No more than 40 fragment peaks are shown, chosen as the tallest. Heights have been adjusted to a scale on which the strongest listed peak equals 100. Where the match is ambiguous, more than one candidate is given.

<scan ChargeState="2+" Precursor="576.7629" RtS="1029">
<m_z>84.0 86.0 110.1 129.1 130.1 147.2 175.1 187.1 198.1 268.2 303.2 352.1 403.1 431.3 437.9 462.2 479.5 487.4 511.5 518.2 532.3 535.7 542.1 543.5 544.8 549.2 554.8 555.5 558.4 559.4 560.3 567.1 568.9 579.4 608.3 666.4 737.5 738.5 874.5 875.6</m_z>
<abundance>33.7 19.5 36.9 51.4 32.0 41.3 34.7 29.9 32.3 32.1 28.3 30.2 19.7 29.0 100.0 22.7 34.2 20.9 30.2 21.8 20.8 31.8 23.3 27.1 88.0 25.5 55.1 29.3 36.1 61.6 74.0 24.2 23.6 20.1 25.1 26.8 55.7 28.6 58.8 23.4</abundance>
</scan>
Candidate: MM(+15.99)HASFEGVK (good, 90%); alternatively M(+15.99)MHASFEGVK (speculative, 5%)
Positional isomers that this scan does not fully resolve.
Modifications: oxidation on M2
Matched intensity: 36%
Bond coverage: 7 of 9
From protein: Peroxiredoxin PRX3 (PRX3, A0A125YZK4)
Residues: 266-275
Identified fragments (best match): y1+ +K at 147.2; y3+ +GV at 303.2; y5+ +FE at 579.4; y6+ +S at 666.4; y7+ +A at 737.5; y8+ +H at 874.5; y8++ at 437.9; y9++ +M(+15.99) at 511.5; b4+ at 487.4; y1-H2O+ at 129.1; immonium H at 110.1; y7+ iso1 at 738.5; y8+ iso1 at 875.6

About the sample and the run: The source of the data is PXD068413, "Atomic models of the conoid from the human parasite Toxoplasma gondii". In terms of species, the sample is from Toxoplasma gondii. Cryo-EM structures of the Toxoplasma gondii conoid complexes were determined and conoid proteins identified. Proteomics of isolated conoid preparations (gel-separated, pooled sections) supported protein identification; a single run is deposited. The protease used was trypsin. The peptides were measured on Orbitrap Eclipse. Fragment tolerance: 0.5 m/z.